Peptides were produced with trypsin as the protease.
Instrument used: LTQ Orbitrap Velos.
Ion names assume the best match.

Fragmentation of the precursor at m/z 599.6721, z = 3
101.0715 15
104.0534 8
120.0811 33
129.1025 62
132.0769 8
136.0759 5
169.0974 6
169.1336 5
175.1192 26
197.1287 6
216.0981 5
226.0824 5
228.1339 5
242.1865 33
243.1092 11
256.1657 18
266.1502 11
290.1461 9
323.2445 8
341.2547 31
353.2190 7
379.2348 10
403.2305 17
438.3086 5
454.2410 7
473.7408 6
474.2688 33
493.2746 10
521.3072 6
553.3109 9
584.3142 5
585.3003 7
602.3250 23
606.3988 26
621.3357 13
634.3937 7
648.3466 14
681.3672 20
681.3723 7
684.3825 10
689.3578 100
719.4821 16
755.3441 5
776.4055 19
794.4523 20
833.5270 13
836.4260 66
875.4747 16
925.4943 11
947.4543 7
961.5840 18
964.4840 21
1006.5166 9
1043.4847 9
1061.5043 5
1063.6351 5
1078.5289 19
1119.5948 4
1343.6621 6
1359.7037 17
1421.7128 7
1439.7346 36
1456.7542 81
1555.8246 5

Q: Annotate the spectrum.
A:
  175.1192 y1 +R
  290.1461 y2 +D
  403.2305 y3 +L
  474.2688 y4 +A
  602.3250 y5 +Q
  689.3578 y6 +S
  836.4260 y7 +F
  964.4840 y8 +Q
  1078.5289 y9 +N
  1359.7037 y12 +PAI
  1456.7542 y13 +P
  1555.8246 y14 +V
  242.1865 b2 +LK
  341.2547 b3 +V
  438.3086 b4 +P
  606.3988 b6 +PA
  719.4821 b7 +I
  833.5270 b8 +N
  961.5840 b9 +Q
  584.3142 y5-H2O
  585.3003 y5-NH3
  947.4543 y8-NH3
  473.7408 y8-H2O²⁺
  1061.5043 y9-NH3
  1439.7346 y13-NH3
  323.2445 b3-H2O
  169.0974 int PA
  169.1336 int VP-CO
  197.1287 int VP
  216.0981 int SQ
  228.1339 int IN
  243.1092 int NQ
  266.1502 int PPA
  379.2348 int PPAI
  493.2746 int PPAIN
  621.3357 int PPAINQ
  101.0715 imm(Q)
  120.0811 imm(F)

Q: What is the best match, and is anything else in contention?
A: LKVPPAINQFSQALDR
Chance of being right: 0.99

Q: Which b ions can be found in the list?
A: b2, b3, b4, b6, b7, b8 and b9.

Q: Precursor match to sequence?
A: The calculated value is m/z 599.6721, and the resulting error is 0.0 ppm.

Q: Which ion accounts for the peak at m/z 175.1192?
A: The ion y1 accounts for m/z 175.1192: the last residue (R), charge 1+.